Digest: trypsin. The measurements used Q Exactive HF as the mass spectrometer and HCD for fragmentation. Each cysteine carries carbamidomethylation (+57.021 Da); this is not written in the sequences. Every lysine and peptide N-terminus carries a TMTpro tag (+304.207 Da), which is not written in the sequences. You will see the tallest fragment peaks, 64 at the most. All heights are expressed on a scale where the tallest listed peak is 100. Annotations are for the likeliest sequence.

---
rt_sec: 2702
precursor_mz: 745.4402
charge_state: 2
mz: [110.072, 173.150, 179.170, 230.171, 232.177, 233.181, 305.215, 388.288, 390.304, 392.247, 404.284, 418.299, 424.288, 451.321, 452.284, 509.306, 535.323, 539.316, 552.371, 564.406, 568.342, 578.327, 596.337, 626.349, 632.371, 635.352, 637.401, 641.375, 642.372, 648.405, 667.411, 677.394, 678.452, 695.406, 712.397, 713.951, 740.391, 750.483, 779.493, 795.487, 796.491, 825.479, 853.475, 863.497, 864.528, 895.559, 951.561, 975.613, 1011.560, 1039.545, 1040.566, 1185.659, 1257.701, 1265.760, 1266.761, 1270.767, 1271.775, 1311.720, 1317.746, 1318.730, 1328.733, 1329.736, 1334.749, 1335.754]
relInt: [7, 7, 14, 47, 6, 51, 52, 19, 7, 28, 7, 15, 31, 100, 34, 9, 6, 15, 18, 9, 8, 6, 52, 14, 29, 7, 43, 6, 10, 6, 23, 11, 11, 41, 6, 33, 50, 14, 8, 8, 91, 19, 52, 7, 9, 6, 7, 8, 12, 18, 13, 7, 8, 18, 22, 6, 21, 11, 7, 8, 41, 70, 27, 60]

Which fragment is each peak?
ion	m/z
cleaved tag	305.215
b1+	392.247
y1+	451.321
b2+	539.316
b3+	626.349
y2+	637.401
a4+	712.397
b4+	740.391
y3+	750.483
a5+	825.479
b5+	853.475
y4+	864.528
y5+	951.561
a6+	1011.560
b6+	1039.545

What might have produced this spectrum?
1) SFSNLWK	almost certain

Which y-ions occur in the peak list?
y1, y2, y3, y4 and y5.

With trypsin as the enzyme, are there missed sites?
No missed cleavages.

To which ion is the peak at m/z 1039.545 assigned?
Identity of m/z 1039.545: b6+ - the first 6 residues (SFSNLW), charge 1+.

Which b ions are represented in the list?
b1, b2, b3, b4, b5 and b6.